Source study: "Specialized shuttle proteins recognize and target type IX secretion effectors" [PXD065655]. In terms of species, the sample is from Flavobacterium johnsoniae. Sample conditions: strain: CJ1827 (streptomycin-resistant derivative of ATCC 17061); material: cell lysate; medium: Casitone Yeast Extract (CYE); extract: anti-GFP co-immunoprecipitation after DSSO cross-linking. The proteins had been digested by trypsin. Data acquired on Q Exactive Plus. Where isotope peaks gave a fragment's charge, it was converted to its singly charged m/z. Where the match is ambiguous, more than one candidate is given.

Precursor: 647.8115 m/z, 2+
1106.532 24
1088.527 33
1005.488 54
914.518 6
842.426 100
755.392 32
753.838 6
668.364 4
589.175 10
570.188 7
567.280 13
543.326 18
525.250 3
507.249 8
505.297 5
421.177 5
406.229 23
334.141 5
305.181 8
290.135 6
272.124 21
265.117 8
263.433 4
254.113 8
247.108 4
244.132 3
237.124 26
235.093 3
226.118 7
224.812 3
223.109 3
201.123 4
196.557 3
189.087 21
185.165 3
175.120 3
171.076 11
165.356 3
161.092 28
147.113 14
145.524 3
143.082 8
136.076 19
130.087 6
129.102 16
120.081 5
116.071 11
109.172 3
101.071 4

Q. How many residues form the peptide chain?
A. Peptide length = 12 residues.

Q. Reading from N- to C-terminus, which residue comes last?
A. Lysine [K].

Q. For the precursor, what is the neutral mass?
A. A neutral mass of 1293.608 Da follows from (m/z − 1.00728) × 2.

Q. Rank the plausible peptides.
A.
- TSTYSSYVTSAK [0.99]

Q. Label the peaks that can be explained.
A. 129.102 y1-H2O | 130.087 y1-NH3 | 136.076 Y immonium | 147.113 y1 | 161.092 a2 | 171.076 b2-H2O | 189.087 b2 | 201.123 y2-NH3 | 237.124 internal TY-CO | 247.108 internal TY-H2O | 265.117 internal TY | 272.124 b3-H2O | 290.135 b3 | 305.181 y3 | 406.229 y4 | 505.297 y5 | 668.364 y6 | 755.392 y7 | 842.426 y8 | 1005.488 y9 | 1088.527 y10-H2O | 1106.532 y10

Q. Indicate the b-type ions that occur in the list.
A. b2 and b3.

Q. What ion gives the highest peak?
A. m/z 842.426 is assigned as y8, that is, the last 8 residues (SSYVTSAK), charge 1+.